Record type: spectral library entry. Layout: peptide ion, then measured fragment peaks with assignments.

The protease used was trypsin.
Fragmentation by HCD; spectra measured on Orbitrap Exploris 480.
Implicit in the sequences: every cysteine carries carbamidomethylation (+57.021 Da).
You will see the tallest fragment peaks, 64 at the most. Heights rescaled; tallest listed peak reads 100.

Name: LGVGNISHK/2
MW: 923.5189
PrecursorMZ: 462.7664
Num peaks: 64
129.102 77 y1-H2O
130.086 6 y1-NH3
136.076 9
143.118 17 a2
147.113 9 y1
156.077 2
157.097 10 internal GV
171.113 37 b2
172.072 2 internal GN
175.119 4
183.150 6
197.165 5
211.144 3
224.176 3
225.098 12 internal SH
225.160 5
228.964 7
228.994 8
242.188 5 a3
243.108 3
249.160 5
266.161 11 y2-H2O
270.183 5 b3
271.140 2 internal VGN
284.172 24 y2
286.153 2
325.154 2
328.180 8 y6(2+)
342.213 19
353.192 4 y3-H2O
371.204 29 y3
377.714 16 y7(2+)
388.709 2
406.225 17 y8(2+)
424.221 3 b5-NH3
453.761 2 precursor-H2O(2+)
454.257 3 precursor-NH3(2+)
466.277 2 y4-H2O
473.284 14
481.255 4
484.288 12 y4
491.239 5
509.241 7
527.258 4
580.320 3 y5-H2O
581.306 3 y5-NH3
586.365 8
598.332 10 y5
637.342 13 y6-H2O
638.332 8 y6-NH3
647.327 2
650.339 4
655.352 100 y6
665.342 7
683.424 59
736.406 3 y7-H2O
753.385 3
754.419 27 y7
776.401 2
778.420 2 b8
793.433 7 y8-H2O
794.426 5
796.500 6
811.442 90 y8
Est. probability: 0.99

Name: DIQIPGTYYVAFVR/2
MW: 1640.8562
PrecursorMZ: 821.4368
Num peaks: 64
120.081 33 imm(F)
127.087 4 internal PG-CO
129.102 16
130.086 10
130.293 4
136.076 33 imm(Y)
143.118 22 internal VA-CO
147.113 8
155.082 7 internal PG
157.096 4
159.092 10
169.134 5
171.113 9 internal VA
171.149 4
173.129 4
175.122 12 y1
183.113 4
183.149 6
185.092 7
185.165 7
197.128 7
199.144 4
201.124 43 a2
203.102 6
213.160 5
214.155 6 internal IQ-CO
215.139 4
217.136 5
228.134 7
229.118 22 b2
235.144 6 internal YV-CO
242.150 5 internal IQ
245.130 4
246.146 5
250.119 9
263.139 4 internal YV
278.116 5
332.161 4
336.137 5
357.177 32 b3
358.176 4
391.200 7
428.264 7
496.251 5
586.814 4 y10(2+)
659.316 6
754.429 5 y6
772.399 4
859.431 15
872.505 7
917.494 4 y7
985.594 4
990.472 28
1018.528 4 y8
1075.551 8 y9
1076.528 4
1103.556 17
1155.586 4 y10-NH3
1172.611 100 y10
1234.599 5
1285.697 11 y11
1291.621 13
1438.696 6
1439.693 7
Est. probability: 0.99

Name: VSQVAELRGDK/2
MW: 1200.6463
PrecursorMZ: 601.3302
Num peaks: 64
120.081 100
129.102 21 y1-H2O
130.086 2 y1-NH3
141.103 2
147.113 3 y1
157.097 3
159.113 3 a2
167.081 2
169.097 2 b2-H2O
175.119 7
185.092 2
186.124 14
187.108 1 b2
200.139 2
207.113 1
216.098 5
223.108 11
225.135 5
240.134 6
258.144 3
269.160 3
274.187 2
287.171 8 a3
297.156 5 b3-H2O
315.166 5 b3
341.143 2
368.234 2
470.186 1
487.334 4
499.276 3 y9-H2O(2+)
499.769 5 y9-NH3(2+)
505.712 1
508.279 2 y9(2+)
519.710 3
536.807 1
551.796 6 y10(2+)
555.226 4
570.236 2
585.336 2
588.346 3 y5
592.323 5 precursor-H2O(2+)
605.752 3
638.266 3
640.265 1
653.785 2
660.333 1
662.792 6
684.317 2
688.789 3
689.300 3
698.308 8
717.388 4 y6
731.409 1
781.347 4
788.426 25 y7
790.351 2
887.495 12 y8
944.514 11
1015.557 3 y9
1038.412 3
1081.454 2
1102.582 3 y10
1109.449 6
1210.503 2
Est. probability: 0.99

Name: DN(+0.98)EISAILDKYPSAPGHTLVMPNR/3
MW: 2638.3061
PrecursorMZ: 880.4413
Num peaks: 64
129.102 24
130.086 27
136.076 6 imm(Y)
147.113 10
155.081 5
157.097 10
169.134 78
175.106 20
180.102 10
197.128 32
203.102 16
231.061 14 b2
254.149 23
260.196 7
282.145 6
284.196 8
360.103 28 b3
361.244 7
386.212 6 y3
473.188 5 b4
492.286 5
495.768 7
517.255 6 y4
561.300 9 y10(2+)
579.317 10
613.244 7 b6-H2O
616.324 8 y5
688.859 10 y13(2+)
697.430 9
724.890 6
729.405 10 y6
784.431 10
813.442 15
830.453 14 y7
938.481 11
947.019 5
948.494 6 y17(2+)
959.494 10
960.499 13
967.517 6 y8
990.528 48
995.020 16
1065.571 36
1084.078 9 y20(2+)
1084.565 11
1093.085 28
1094.066 10
1107.534 5
1113.081 7
1121.594 100 y10
1162.581 10
1163.604 6
1171.126 20
1178.654 11
1195.633 10
1219.655 30
1252.653 25
1263.616 7 b11
1306.718 11
1351.729 6
1372.731 7
1376.709 28 y13
1448.774 15
1534.827 8
Est. probability: 0.98

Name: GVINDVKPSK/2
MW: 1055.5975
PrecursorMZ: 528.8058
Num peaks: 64
129.102 100 a2
130.087 4 y1-NH3
136.076 2
147.113 9 y1
157.097 22 b2
172.071 2
175.119 2
183.113 3
185.092 2 internal PS
185.165 4
200.139 2 internal IN-CO
209.106 2
211.108 2
216.134 2 y2-H2O
225.159 2
226.119 2
226.156 1 internal KP
228.134 8 internal IN
228.170 4 internal VK
230.077 13 internal ND
234.145 8 y2
252.173 1 b3-H2O
261.155 2
270.181 5 b3
301.151 3
312.117 1
313.187 6 y3-H2O
329.145 20 internal NDV
331.197 46 y3
343.160 16 internal IND
385.707 2 y7-NH3(2+)
394.219 8 y7(2+)
397.207 3
409.183 2
414.235 4
440.209 2
441.283 3 y4-H2O
442.232 7 internal VIND
450.761 13 y8(2+)
457.239 2 internal NDVK
459.292 15 y4
468.209 1
480.219 3
499.250 2 b5
553.299 2
558.361 14 y5
570.322 2
603.348 2
604.349 2
609.262 2
644.371 2
655.382 2 y6-H2O
673.388 18 y6
754.411 2
769.420 3 y7-H2O
770.406 10 y7-NH3
772.428 3
787.431 48 y7
798.396 5
867.379 1
882.495 1
883.489 4 y8-NH3
900.514 20 y8
911.486 2
Est. probability: 0.99